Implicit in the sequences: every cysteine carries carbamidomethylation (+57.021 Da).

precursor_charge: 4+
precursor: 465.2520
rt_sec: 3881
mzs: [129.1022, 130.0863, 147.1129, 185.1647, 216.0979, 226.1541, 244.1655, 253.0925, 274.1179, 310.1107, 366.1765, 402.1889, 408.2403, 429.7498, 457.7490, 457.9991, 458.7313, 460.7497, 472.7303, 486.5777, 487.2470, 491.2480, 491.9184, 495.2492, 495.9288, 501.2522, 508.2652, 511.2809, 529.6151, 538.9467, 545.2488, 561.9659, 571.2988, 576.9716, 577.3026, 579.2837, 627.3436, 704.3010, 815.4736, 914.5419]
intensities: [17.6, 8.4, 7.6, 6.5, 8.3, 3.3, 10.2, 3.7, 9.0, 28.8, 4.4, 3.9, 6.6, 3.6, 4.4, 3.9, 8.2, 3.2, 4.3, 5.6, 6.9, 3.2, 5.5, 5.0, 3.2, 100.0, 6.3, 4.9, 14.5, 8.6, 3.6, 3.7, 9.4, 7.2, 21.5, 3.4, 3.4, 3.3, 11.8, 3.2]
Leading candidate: SQIHDIVLVGGSTRIPK + a calcium ion in place of two protons (+37.947 Da) (site open) (prob. 90%)
Peak identities:
- y1, 147.1129
- y2, 244.1655
- y8, 815.4736
- y8++, 408.2403
- y9, 914.5419
- b2, 216.0979
- b5++, 310.1107
- b8++, 472.7303
- b11++, 579.2837
- b14+++, 501.2522
- b15+++, 538.9467
- b16+++, 571.2988
- y1-H2O, 129.1022
- y1-NH3, 130.0863
- y2-H2O, 226.1541
- parent-H2O++++, 460.7497

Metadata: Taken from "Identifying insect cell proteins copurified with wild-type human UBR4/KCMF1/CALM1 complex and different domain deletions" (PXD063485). The biological source of the sample is Trichoplusia ni. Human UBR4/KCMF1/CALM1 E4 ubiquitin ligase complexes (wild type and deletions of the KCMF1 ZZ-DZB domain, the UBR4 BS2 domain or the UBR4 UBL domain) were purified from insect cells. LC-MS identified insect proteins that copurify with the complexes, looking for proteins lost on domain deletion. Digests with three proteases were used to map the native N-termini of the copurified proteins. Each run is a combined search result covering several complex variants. Experimental condition: strain: High Five cells; material: purified recombinant human UBR4/KCMF1/CALM1 complex with copurified insect proteins; extract: HisTrap affinity and size-exclusion purification. The protein sample was treated with trypsin for digestion. For these measurements the instrument was Orbitrap Exploris 480 and fragmentation was done by HCD.